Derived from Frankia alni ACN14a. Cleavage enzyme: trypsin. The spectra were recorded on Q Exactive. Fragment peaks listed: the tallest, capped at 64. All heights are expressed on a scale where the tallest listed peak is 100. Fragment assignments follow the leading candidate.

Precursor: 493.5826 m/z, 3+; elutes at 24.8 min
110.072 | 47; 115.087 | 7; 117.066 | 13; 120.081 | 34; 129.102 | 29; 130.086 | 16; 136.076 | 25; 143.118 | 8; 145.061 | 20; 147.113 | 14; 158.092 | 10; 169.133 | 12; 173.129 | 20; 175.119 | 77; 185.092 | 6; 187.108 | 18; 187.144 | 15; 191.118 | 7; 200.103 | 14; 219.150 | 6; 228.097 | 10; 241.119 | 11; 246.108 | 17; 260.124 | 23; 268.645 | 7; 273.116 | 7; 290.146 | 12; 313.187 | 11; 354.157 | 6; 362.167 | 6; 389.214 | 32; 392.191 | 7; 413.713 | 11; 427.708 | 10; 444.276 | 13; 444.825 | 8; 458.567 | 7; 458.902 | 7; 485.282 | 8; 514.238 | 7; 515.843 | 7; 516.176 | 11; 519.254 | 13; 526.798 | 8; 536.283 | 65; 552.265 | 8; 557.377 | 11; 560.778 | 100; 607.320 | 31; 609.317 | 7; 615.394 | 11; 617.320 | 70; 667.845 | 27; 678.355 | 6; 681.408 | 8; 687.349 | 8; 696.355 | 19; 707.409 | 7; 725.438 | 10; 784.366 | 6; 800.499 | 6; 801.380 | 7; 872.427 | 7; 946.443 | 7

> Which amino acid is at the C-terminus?
R, arginine.

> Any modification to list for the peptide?
Nope.

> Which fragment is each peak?
y1	175.119
y2	290.146
y3	389.214
y4	536.283
y4^2+	268.645
y5	607.320
y6	678.355
y10^2+	560.778
y11^2+	617.320
y12^2+	667.845
y13^2+	696.355
b2	145.061
b3	246.108
b7	687.349
b8	801.380
b9	872.427
y1-17	158.092
y2-17	273.116
y4-17	519.254
y10-17^2+	552.265
b3-18	228.097
b8-17	784.366
b8-18^2+	392.191
b9-18^2+	427.708
a2	117.066
Imm-F	120.081

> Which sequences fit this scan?
SGTIGRDNAAFVDR (very high, 99%)

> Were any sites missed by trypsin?
Count: 1. Location: after R6.

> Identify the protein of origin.
DNA-binding protein (FRAAL5502, Q0REH5), residues 110 to 123.

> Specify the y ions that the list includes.
y1, y2, y3, y4, y5, y6, y10, y11, y12 and y13.

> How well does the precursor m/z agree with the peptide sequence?
The calculated m/z is 493.5831, so the error is -0.9 ppm.